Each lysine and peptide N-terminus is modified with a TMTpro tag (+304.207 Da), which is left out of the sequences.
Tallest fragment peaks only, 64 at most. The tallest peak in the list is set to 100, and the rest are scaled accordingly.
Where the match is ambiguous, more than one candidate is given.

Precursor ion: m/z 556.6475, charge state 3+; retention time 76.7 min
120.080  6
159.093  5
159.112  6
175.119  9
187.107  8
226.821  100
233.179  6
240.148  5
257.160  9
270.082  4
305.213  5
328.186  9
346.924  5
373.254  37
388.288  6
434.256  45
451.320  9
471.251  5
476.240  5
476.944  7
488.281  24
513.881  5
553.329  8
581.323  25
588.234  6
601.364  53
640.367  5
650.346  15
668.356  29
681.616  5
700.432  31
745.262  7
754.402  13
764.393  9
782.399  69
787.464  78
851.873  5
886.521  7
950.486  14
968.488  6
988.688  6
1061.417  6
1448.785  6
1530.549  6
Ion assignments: y7 at 787.46, b4 at 782.40, y5 at 601.36, b1 at 434.26, y3 at 373.25, y6 at 700.43, b3 at 668.36, b2 at 581.32, y4 at 488.28, b3-H2O at 650.35, b6-H2O at 950.49, a4 at 754.40, y2-NH3 at 257.16, int. VID at 328.19, b4-H2O at 764.39, y1 at 175.12, a2 at 553.33, int. VS at 187.11, F immonium at 120.08, int. VS-CO at 159.11, b6 at 968.49, y4-NH3 at 471.25, whole tag at 305.21
Call: EFSNVSVIDVVR
Estimated confidence: confident, 99%
Calculated mass: 1666.9215 Da
Backbone bonds with an ion: 10 of 11
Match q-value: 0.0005
Source protein: ABC-type transport system, permease component (Bd0342, Q6MQW1)
Taxon: Bdellovibrio bacteriovorus
Precursor neutral mass: 1666.921 Da
Stretches of unproven order: none

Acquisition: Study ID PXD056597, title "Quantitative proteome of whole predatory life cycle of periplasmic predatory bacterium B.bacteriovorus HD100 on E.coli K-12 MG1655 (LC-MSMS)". The specimen is from Bdellovibrio bacteriovorus HD100. Sample details: strain: HD100 and K-12 MG1655; material: cell pellet; genotype: wild type; medium: Ca/HEPES buffer. Digestion: trypsin. These spectra were measured on Orbitrap Fusion Lumos.